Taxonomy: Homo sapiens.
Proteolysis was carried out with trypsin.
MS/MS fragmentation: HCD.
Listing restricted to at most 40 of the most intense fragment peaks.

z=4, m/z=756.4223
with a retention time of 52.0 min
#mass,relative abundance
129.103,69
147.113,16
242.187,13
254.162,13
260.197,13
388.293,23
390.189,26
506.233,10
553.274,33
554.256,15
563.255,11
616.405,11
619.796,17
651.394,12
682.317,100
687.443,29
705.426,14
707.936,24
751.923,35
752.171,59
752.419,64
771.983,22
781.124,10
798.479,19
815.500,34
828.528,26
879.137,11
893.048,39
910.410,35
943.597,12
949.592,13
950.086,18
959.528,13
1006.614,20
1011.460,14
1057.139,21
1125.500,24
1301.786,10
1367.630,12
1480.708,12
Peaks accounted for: y1 +K 147.113 | y2 +L 260.197 | y3 +K 388.293 | y5 +LD 616.405 | y6 +A 687.443 | y7 +Q 815.500 | y8 +K 943.597 | y12 1301.786 | y12²⁺ 651.394 | y13²⁺ +I 707.936 | y14²⁺ +K 771.983 | y15²⁺ +L 828.528 | y16²⁺ +E 893.048 | y17²⁺ +L 949.592 | y18²⁺ +N 1006.614 | y19²⁺ +T 1057.139 | y21³⁺ +PM 781.124 | b2 +RP 254.162 | b5 +SPD 553.274 | b6 +E 682.317 | b7²⁺ +P 390.189 | b8 +M 910.410 | b9 +T 1011.460 | b9²⁺ 506.233 | b10 +N 1125.500 | b10²⁺ 563.255 | b11²⁺ +L 619.796 | b12 +E 1367.630 | b13 +L 1480.708 | b24³⁺ 879.137 | b26³⁺ +KL 959.528 | y1-H2O 129.103 | y2-H2O 242.187 | y7-NH3 798.479 | parent-H2O⁴⁺ 751.923 | parent-NH3⁴⁺ 752.171 | parent-NH3⁴⁺ iso1 752.419 | y17²⁺ iso1 950.086
Leading candidate: RPSPDEPMTNLELKISASLKQALDKLK [99%]
Molecular formula: C132H228N36O42S | Explained intensity: 97% | Cleavages seen: 19 of 26 | Protein: Cysteine and histidine-rich domain-containing protein 1 (CHORDC1, Q9UHD1) | Residues: 108-134